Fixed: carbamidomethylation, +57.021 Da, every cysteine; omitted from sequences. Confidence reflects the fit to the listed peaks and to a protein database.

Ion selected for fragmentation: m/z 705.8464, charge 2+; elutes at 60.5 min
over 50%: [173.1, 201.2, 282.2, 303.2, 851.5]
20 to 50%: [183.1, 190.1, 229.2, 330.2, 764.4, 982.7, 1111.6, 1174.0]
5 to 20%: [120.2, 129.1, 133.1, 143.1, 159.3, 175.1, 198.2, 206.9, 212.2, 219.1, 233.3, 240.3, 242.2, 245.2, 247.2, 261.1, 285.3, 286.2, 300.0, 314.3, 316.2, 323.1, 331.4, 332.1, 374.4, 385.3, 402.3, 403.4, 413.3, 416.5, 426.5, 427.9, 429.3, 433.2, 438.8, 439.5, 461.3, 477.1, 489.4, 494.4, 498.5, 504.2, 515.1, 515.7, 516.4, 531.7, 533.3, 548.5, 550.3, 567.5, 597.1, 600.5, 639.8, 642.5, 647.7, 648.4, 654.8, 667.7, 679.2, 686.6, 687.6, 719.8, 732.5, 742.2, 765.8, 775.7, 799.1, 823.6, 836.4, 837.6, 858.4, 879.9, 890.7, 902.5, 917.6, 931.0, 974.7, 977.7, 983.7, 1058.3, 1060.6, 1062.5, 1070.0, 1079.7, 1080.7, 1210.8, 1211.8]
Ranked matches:
* VTVEMSPYDLEK | 0.99
Modified residues: none
Precursor mass error: +2.4 ppm
Share of listed intensity explained: 30%
Backbone bonds with an ion: 6 of 11
Protein: Translation initiation factor IF-1 (infA, A0A1S1P2X5)
Location: 53-64
Neutral mass: 1409.678 Da
Annotation: y4 at 504.2, y6 at 764.4, y7 at 851.5, y7++ at 426.5, y8 at 982.7, y9 at 1111.6, y10 at 1210.8, b2 at 201.2, b4 at 429.3, y1-H2O at 129.1, b2-H2O at 183.1, b3-H2O at 282.2, a2 at 173.1, y8 M+1 at 983.7, y10 M+1 at 1211.8

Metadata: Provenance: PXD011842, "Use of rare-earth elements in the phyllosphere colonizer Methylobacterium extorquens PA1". Sample origin: Methylorubrum extorquens PA1. Sample details: strain: PA1; material: bacterial cells. Proteins were digested with trypsin. The measurements used Orbitrap Fusion as the mass spectrometer and HCD for fragmentation. Low-resolution MS/MS; allow 0.5 m/z on fragment masses.